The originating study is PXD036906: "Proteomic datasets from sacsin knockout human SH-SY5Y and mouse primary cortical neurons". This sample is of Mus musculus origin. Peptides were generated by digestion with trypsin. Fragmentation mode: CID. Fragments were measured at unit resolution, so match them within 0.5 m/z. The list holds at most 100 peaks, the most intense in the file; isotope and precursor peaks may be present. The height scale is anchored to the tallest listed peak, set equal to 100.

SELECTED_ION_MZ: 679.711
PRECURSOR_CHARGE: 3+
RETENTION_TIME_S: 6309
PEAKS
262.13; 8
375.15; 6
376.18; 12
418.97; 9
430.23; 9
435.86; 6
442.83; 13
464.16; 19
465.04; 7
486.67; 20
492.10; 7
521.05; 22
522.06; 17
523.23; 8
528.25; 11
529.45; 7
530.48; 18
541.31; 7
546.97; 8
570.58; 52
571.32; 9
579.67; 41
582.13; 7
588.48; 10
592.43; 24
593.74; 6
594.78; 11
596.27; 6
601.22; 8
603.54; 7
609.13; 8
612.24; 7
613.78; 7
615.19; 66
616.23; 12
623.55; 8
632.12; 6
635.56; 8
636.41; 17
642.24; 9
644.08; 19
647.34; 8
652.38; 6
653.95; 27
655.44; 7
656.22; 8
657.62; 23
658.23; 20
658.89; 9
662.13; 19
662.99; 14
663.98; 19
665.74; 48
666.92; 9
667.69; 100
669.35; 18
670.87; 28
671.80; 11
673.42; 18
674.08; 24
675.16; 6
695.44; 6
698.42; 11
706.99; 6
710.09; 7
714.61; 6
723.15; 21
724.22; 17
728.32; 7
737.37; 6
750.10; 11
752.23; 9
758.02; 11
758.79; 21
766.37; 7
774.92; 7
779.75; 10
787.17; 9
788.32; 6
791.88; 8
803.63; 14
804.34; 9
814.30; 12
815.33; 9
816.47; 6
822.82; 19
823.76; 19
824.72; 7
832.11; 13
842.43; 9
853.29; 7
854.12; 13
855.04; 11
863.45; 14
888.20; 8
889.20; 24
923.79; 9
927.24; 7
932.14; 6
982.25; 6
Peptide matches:
1) [TMT6plex]-VLVLC[Carbamidomethyl]LQQMNSFLSR	0.90
PTMs: a TMT 6/10/11-plex tag on the N-terminus and carbamidomethylation on C5
Molecular formula: C87[13C]4H154N23[15N]O24S2
Calculated monoisotopic mass: 2036.1114 Da
Matched intensity: 5%
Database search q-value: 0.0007
Protein match: Exocyst complex component 3 (Exoc3, Q6KAR6)
Organism: Mus musculus
Observed mass: 2036.111 Da
Labelled peaks: 262.13 (y2+) | 375.15 (y3+) | 541.31 (b3+) | 528.25 (b7++) | 832.11 (b12++) | 932.14 (b14++) | 592.43 (b8++ or y5-NH3+)